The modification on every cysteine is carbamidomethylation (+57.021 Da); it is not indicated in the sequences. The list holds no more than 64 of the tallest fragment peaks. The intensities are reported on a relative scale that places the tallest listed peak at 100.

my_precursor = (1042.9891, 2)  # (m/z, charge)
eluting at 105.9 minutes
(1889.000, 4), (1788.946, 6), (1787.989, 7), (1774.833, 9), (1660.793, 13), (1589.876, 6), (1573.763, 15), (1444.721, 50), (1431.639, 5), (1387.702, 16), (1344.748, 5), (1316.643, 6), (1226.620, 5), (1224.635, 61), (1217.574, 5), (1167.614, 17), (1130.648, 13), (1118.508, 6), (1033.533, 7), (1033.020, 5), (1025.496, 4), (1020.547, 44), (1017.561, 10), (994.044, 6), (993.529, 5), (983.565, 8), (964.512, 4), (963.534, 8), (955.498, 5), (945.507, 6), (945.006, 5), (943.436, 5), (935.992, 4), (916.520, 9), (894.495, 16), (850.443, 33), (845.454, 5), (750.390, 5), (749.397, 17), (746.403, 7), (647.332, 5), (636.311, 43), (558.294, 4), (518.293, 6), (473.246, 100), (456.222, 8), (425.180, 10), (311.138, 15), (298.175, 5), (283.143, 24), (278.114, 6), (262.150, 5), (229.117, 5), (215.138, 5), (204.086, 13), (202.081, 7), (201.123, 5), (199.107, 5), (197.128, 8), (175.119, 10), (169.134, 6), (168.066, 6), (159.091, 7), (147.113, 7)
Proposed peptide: none found
Neutral mass: 2083.964 Da

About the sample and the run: Proteolysis was carried out with trypsin.